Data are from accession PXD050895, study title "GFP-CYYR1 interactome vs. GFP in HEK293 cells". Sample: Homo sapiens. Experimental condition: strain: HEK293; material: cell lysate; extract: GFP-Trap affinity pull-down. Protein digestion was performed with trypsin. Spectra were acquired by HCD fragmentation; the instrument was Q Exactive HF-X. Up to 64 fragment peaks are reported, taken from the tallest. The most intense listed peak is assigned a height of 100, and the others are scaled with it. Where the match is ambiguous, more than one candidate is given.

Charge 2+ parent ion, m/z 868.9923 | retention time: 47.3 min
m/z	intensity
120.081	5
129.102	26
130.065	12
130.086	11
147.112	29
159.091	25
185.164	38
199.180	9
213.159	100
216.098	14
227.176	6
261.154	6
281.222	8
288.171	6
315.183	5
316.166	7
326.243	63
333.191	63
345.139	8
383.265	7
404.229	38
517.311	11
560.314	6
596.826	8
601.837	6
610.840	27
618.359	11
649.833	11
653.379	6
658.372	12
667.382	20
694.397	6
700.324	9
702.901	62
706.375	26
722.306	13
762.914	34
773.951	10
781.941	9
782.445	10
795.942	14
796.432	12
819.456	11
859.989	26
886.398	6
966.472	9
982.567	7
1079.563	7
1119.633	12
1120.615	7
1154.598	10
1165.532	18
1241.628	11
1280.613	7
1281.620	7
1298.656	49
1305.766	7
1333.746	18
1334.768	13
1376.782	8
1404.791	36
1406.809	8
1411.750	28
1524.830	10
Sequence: VLIIGSGGREHTLAWK
Estimated probability: 0.99
Modifications: none
Calculated monoisotopic mass: 1735.9733 Da
Precursor error: -1.9 ppm
Intensity explained: 80%
Protein: Trifunctional purine biosynthetic protein adenosine-3 (GART, P22102)
Protein positions: 5-20
Measured neutral mass: 1735.970 Da
Matched peaks:
129.102 → y1-H2O
130.086 → y1-NH3
147.112 → y1
159.091 → imm(W)
185.164 → a2
199.180 → int. LI-CO
213.159 → b2
227.176 → int. LI
315.183 → y2-H2O
316.166 → y2-NH3
326.243 → b3
333.191 → y2
404.229 → y3
517.311 → y4
560.314 → b11(2+)
601.837 → b12-H2O(2+)
610.840 → b12(2+)
618.359 → y5
649.833 → y12(2+)
658.372 → b13-H2O(2+)
667.382 → b13(2+)
702.901 → b14(2+)
706.375 → y13(2+)
762.914 → y14(2+)
795.942 → b15(2+)
819.456 → y15(2+)
859.989 → prec-H2O(2+)
982.567 → b10
1079.563 → y9-H2O
1119.633 → b11
1154.598 → y10
1241.628 → y11
1281.620 → y12-NH3
1298.656 → y12
1305.766 → a13
1333.746 → b13
1404.791 → b14
1411.750 → y13
1524.830 → y14